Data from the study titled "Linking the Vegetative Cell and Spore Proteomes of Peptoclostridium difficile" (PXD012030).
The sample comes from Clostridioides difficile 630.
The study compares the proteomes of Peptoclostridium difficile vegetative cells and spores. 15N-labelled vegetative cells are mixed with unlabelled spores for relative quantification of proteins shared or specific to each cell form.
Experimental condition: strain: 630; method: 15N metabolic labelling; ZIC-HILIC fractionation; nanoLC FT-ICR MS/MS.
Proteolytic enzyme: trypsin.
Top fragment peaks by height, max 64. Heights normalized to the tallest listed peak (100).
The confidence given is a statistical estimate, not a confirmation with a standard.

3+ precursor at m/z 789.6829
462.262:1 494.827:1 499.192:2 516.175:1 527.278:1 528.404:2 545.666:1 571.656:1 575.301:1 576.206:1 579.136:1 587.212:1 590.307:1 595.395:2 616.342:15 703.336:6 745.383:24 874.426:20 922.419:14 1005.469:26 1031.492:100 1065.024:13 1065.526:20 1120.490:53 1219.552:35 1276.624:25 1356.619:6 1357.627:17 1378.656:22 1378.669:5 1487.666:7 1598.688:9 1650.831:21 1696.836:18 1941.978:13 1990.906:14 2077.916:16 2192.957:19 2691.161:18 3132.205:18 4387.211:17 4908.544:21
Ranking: {"ASDSFNLEM[Oxidation]HVDMEEGNAAGVK": "probable"}
Modifications: oxidation on M9
Theoretical neutral mass: 2366.0155 Da
Precursor error: +4.8 ppm
Share of listed intensity explained: 30%
Bonds covered: 7 of 21
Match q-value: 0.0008
Source protein: Phosphate propanoyltransferase (CD630_26830, Q183B8)
Species: Clostridioides difficile
Order not shown by the fragments: A1-M9, G16-K22
Fragment ions: y(7) 616.34, y(8) 745.38, y(9) 874.43, y(10) 1005.47, y(11) 1120.49, y(12) 1219.55, y(13) 1356.62